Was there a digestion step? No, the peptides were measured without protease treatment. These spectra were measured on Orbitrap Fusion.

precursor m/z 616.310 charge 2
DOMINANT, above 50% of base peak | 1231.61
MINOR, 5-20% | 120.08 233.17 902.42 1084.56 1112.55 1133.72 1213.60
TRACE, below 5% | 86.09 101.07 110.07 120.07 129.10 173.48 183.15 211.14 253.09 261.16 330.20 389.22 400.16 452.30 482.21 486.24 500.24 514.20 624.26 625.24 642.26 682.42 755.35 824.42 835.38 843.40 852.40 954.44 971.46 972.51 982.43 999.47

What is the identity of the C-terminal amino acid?
T, threonine.

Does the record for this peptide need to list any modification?
No reportable modification.

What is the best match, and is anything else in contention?
FLQNFHDPLT (prob. 0.99)

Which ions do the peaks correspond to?
Imm-L/I at 86.09, Imm-Q at 101.07, Imm-H at 110.07, y1 at 120.07, Imm-F at 120.08, a2 at 233.17, b2 at 261.16, y3 at 330.20, b3 at 389.22, int. FHD at 400.16, y8²⁺ at 486.24, b8²⁺ at 500.24, int. NFHD at 514.20, y7 at 843.40, b7 at 902.42, y8-NH3 at 954.44, y8 at 971.46, b8-NH3 at 982.43, b8 at 999.47, a9 at 1084.56, b9 at 1112.55, precursor at 1231.61

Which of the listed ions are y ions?
y1, y3, y7 and y8.